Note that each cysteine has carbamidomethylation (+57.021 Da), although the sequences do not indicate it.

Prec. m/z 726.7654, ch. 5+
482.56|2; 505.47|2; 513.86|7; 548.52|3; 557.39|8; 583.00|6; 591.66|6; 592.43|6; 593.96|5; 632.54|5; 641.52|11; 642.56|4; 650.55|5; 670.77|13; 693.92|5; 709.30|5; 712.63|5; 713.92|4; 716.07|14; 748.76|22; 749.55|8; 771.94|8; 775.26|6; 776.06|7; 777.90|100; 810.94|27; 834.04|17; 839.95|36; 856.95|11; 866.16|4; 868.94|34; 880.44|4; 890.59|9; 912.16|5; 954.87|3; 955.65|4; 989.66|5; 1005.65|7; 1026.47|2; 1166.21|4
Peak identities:
| m/z | ion |
|---|---|
| 890.59 | y15++ |
| 670.77 | y17+++ +TE |
| 1166.21 | y20++ +SSF |
| 777.90 | y20+++ |
| 839.95 | y22+++ +SV |
| 868.94 | y23+++ +S |
| 1026.47 | b9 |
| 513.86 | b9++ |
| 557.39 | b10++ +S |
| 693.92 | b13++ +SVS |
| 641.52 | b12-H2O++ |
| 748.76 | y19+++ or y12++ |
| 810.94 | b15++ or y21+++ |
| 834.04 | y14++ or y22-H2O+++ |
Best candidate: LNSHFPSNESSVSSFTEIGIHLNAYFLETSK(+8)R(+10)
How sure: highly likely
Monoisotopic mass: 3628.7917 Da | Precursor mass error: -0.3 ppm | Matched intensity: 68% | Bond coverage: 6 of 31 | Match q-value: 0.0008 | Protein: Interferon-induced GTP-binding protein Mx2 (MX2, P20592) | Protein positions: 609-640 | Protein's organism: Homo sapiens | Observed mass: 3628.791 Da

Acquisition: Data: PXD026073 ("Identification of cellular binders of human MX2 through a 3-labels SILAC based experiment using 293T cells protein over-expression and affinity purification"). Species: Homo sapiens. The study searches for cellular proteins that bind the interferon-induced antiviral protein MX2 in human 293T cells. Tagged MX2, MX1, the MX2 R11-13A mutant, GFP or GFP fused to the MX2 amino-terminal domain, or empty vector were over-expressed in cells labelled by 3-plex SILAC, affinity purified, pooled and compared by binding protein ratios. Recorded for this sample: strain: 293T; material: cell lysate; extract: streptavidin affinity purification. The protease used was trypsin. Measurements were performed with LTQ Orbitrap Velos as the instrument. Fragment m/z values are accurate only to about 0.5.